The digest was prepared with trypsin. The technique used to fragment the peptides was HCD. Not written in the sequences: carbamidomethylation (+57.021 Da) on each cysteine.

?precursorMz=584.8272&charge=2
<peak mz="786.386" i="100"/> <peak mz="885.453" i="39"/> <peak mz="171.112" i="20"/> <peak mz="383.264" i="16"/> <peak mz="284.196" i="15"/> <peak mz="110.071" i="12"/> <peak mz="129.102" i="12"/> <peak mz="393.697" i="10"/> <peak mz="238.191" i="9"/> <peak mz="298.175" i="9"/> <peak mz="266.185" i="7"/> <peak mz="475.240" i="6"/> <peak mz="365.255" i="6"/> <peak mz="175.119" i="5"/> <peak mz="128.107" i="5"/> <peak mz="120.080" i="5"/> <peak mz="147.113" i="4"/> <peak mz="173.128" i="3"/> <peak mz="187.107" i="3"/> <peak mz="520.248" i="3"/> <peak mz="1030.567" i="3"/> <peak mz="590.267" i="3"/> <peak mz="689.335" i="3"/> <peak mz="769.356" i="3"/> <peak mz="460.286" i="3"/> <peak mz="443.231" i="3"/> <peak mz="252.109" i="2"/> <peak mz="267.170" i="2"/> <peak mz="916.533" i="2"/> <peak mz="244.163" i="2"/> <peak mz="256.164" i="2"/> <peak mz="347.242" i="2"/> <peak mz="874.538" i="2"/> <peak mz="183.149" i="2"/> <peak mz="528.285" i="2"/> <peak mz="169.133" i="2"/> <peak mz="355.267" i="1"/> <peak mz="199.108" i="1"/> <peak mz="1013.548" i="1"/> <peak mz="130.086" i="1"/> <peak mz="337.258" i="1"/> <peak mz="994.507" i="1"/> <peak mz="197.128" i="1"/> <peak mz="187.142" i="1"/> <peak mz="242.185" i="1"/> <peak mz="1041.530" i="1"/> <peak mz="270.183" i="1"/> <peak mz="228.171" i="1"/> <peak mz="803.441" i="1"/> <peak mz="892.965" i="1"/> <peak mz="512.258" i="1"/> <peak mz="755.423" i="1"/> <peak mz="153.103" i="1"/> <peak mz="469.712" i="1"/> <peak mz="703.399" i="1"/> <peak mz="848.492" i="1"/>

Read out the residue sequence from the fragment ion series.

A precursor at m/z 584.8272 with charge 2+ means a neutral mass of 1167.640 Da.

Start at 19.018 (water plus a proton) and follow the y series from the C-terminus:
y1 175.119: +156.101 = R
y3 475.240: +300.121 = a gap that could be H + Y, or N + W
y4 590.267: +115.027 = D
y5 689.335: +99.068 = V
y6 786.386: +97.051 = P
y7 885.453: +99.067 = V
y8 1013.548: +128.095 = K
MH+ exceeds the last y ion by 155.10, corresponding to L/I with the terminal +42.01

b-ion ladder, read starting at the N-terminus, from a single proton (1.007):
b? 284.196: +283.189 = a gap, left open
b? 383.264: +99.068 = V

So far the sequence reads [+42.0106]-LKVPVD{300.121}R, with masses in place of the unread parts. L stands for leucine or isoleucine, which have the same mass.

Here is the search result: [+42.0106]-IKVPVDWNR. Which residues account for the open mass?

- WN: calculated 300.122, observed 300.121
Peptide mass: 1167.640 Da (calculated).

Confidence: almost certain, 99%
Labelled peaks:
ion	m/z
a(1)	128.107
int. VP-CO	169.133
y(1)	175.119
int. VP	197.128
int. KV	228.171
b(2)-H2O	266.185
b(2)-NH3	267.170
b(2)	284.196
a(3)	355.267
b(3)-H2O	365.255
b(3)	383.264
y(6)++	393.697
y(7)++	443.231
y(3)	475.240
y(4)	590.267
y(5)	689.335
y(6)-NH3	769.356
y(6)	786.386
y(7)	885.453
y(8)	1013.548